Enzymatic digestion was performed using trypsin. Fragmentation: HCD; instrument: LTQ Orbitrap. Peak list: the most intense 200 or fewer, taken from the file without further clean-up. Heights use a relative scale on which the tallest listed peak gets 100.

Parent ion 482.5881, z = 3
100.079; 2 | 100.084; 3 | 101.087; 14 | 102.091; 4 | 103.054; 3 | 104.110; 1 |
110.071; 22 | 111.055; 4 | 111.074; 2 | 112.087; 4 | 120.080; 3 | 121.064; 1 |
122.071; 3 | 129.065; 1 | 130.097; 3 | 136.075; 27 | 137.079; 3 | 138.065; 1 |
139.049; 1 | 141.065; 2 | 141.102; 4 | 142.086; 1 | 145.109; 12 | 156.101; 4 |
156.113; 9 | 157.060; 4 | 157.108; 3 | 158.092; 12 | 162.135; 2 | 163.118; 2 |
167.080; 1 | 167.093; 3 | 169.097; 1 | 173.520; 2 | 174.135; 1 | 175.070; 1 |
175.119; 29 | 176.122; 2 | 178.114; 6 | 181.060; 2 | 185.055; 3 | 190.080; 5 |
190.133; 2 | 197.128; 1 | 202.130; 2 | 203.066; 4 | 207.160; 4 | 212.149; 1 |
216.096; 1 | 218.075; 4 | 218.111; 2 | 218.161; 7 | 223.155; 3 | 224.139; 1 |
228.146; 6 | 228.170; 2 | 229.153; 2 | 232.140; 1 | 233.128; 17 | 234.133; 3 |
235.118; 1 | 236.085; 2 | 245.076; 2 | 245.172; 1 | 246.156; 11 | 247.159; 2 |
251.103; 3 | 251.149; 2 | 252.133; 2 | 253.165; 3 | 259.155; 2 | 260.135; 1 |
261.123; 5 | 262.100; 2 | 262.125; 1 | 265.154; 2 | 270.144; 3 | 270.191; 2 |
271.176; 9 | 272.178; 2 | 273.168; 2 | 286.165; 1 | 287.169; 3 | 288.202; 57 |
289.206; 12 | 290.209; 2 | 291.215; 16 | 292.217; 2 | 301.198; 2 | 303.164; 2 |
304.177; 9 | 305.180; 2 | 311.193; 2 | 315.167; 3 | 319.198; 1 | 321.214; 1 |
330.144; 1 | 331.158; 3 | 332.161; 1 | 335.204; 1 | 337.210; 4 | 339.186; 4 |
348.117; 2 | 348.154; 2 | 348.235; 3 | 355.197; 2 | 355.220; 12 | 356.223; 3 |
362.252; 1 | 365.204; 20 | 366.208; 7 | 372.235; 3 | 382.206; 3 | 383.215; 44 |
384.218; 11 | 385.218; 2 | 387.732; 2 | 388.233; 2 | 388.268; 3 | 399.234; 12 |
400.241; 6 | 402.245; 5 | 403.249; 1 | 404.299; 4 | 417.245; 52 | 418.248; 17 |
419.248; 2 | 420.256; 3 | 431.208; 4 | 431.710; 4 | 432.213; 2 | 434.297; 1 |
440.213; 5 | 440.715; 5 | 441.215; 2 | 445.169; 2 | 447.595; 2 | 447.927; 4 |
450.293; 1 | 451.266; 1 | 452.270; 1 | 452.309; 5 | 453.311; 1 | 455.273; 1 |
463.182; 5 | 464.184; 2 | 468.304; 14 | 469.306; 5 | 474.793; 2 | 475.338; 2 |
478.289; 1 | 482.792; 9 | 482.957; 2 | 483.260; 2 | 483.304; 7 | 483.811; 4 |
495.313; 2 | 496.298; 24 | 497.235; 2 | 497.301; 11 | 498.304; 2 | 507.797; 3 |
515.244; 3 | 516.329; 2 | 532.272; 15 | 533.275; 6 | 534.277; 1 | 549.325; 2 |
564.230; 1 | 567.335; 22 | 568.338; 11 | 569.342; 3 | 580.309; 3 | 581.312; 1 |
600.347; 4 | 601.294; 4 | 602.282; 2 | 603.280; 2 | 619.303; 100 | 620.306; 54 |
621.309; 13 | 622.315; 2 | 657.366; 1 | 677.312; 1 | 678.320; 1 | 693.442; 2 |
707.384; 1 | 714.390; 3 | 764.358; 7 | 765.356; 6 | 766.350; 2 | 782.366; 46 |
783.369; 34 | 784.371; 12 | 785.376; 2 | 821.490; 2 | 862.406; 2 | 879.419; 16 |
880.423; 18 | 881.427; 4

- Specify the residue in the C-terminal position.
  Arginine, R.

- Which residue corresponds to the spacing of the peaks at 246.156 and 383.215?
  With a residue mass of 137.059, histidine (H) matches the gap of 137.059.

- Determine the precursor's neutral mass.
  1444.742 Da, calculated as (m/z − 1.00728) × 3.

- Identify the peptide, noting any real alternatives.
  (itraq4)-THLAPYSDELR (0.99)

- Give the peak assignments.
  110.07 [immonium H], 111.07 [immonium H isotope], 112.09 [immonium R-NH3], 136.08 [immonium Y], 137.08 [immonium Y isotope], 141.10 [internal AP-CO], 145.11 [tag ion], 157.11 [y1-H2O], 158.09 [y1-NH3], 169.10 [internal AP], 175.07 [internal SD-CO], 175.12 [y1], 176.12 [y1 isotope], 185.06 [internal SD-H2O], 203.07 [internal SD], 218.16 [a1], 223.16 [internal HL-CO], 233.13 [internal PY-CO], 234.13 [internal PY-CO isotope], 245.08 [internal DE], 246.16 [b1], 247.16 [b1 isotope], 251.10 [internal YS], 251.15 [internal HL], 261.12 [internal PY], 262.13 [internal PY isotope], 270.19 [y2-H2O], 271.18 [y2-NH3], 272.18 [y2-NH3 isotope], 288.20 [y2], 289.21 [y2 isotope], 290.21 [y2 2nd isotope], 330.14 [internal PYS-H2O], 332.16 [internal APY], 348.15 [internal PYS], 355.22 [a2], 356.22 [a2 isotope], 365.20 [b2-H2O], 366.21 [b2-H2O isotope], 383.22 [b2], 384.22 [b2 isotope], 385.22 [b2 2nd isotope], 399.23 [y3-H2O], 400.24 [y3-H2O isotope], 417.25 [y3], 418.25 [y3 isotope], 419.25 [y3 2nd isotope], 431.21 [y7-H2O++], 431.71 [y7-H2O++ isotope], 432.21 [y7-H2O++ 2nd isotope], 440.21 [y7++], 440.72 [y7++ isotope], 441.22 [y7++ 2nd isotope], 463.18 [internal PYSD], 464.18 [internal PYSD isotope], 468.30 [a3], 469.31 [a3 isotope], 478.29 [b3-H2O], 496.30 [b3], 497.30 [b3 isotope], 498.30 [b3 2nd isotope], 515.24 [y4-NH3], 532.27 [y4], 533.28 [y4 isotope], 534.28 [y4 2nd isotope], 549.33 [b4-H2O], 567.34 [b4], 568.34 [b4 isotope], 569.34 [b4 2nd isotope], 601.29 [y5-H2O], 602.28 [y5-NH3], 603.28 [y5-NH3 isotope], 619.30 [y5], 620.31 [y5 isotope], 621.31 [y5 2nd isotope], 622.32 [y5 3rd isotope], 764.36 [y6-H2O], 765.36 [y6-H2O isotope], 782.37 [y6], 783.37 [y6 isotope], 784.37 [y6 2nd isotope], 785.38 [y6 3rd isotope], 879.42 [y7], 880.42 [y7 isotope], 881.43 [y7 2nd isotope]

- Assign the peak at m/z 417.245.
  Ion y3 is the peak at m/z 417.245: the last 3 residues (ELR), charge 1+.

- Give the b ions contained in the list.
  b1, b2, b3 and b4.

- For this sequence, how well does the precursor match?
  A theoretical m/z of 482.5884 puts the error at -0.5 ppm.

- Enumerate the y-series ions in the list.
  y1, y2, y3, y4, y5, y6 and y7.